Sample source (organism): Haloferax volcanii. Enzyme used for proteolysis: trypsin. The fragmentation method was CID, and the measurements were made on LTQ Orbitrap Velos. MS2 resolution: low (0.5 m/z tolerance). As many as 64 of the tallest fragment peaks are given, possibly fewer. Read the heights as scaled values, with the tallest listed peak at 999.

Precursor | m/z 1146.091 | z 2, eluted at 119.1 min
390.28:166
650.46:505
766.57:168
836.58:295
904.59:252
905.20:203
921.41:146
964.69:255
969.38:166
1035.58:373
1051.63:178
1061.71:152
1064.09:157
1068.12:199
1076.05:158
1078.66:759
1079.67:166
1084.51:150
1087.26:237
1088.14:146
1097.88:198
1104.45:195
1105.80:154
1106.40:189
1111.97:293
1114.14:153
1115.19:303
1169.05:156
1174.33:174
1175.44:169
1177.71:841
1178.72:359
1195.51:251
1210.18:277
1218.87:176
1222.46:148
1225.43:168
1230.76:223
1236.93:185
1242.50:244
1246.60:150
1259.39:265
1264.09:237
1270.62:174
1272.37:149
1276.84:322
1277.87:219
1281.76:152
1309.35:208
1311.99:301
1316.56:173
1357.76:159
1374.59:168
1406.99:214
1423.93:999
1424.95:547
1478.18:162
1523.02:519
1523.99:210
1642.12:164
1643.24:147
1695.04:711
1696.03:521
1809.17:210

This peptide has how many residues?
It contains 22 residues.

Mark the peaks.
* 390.28 = y4
* 650.46 = y6
* 836.58 = y8
* 964.69 = y9
* 1078.66 = y10
* 1177.71 = y11
* 1276.84 = y12
* 1423.93 = y13
* 1523.02 = y14
* 1695.04 = y16
* 904.59 = y17^2
* 969.38 = y18^2
* 1642.12 = b16
* 1061.71 = y10-17
* 1079.67 = y10 isotope
* 1178.72 = y11 isotope
* 1277.87 = y12 isotope
* 1424.95 = y13 isotope
* 1523.99 = y14 isotope
* 1643.24 = b16 isotope
* 1696.03 = y16 isotope

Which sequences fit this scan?
* AGILEIGDVFVVNKADMEGASR, 0.99

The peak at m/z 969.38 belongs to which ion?
For m/z 969.38, the assignment is y18^2: the last 18 residues (EIGDVFVVNKADMEGASR), charge 2+.

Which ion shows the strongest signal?
mz=1423.93; ion=y13; description=the last 13 residues (FVVNKADMEGASR), charge 1+

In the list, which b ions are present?
b16.